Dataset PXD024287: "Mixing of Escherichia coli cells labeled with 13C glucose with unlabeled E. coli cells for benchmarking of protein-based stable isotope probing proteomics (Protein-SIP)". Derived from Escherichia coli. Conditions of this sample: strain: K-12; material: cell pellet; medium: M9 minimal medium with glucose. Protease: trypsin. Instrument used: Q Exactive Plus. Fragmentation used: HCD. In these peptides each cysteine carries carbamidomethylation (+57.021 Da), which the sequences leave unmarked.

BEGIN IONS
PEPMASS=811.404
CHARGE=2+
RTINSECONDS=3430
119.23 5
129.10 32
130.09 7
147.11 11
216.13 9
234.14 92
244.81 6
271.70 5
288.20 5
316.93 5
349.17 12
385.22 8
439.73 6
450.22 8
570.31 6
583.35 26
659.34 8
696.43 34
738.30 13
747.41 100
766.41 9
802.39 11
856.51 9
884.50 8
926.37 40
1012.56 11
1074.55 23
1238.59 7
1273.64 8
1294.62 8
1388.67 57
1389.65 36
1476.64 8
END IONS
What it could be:
- LRDVVIGMGACTDSK (confidence 99%)
Modified residues: only the fixed ones | Formula: C66H116N20O23S2 | Calculated monoisotopic mass: 1620.7964 Da | Cleavages seen: 9 of 14 | Species: Escherichia coli | Neutral mass: 1620.793 Da | Order not shown by the fragments: L1-D3, G7-M8, G9-A10
Peak assignments: 129.10 (y1-H2O), 130.09 (y1-NH3), 147.11 (y1), 216.13 (y2-H2O), 234.14 (y2), 349.17 (y3), 385.22 (b3), 450.22 (y4), 583.35 (b5), 696.43 (b6), 738.30 (y7), 802.39 (precursor-H2O²⁺), 856.51 (a8), 884.50 (b8), 926.37 (y9), 1012.56 (b10), 1273.64 (b12), 1388.67 (b13)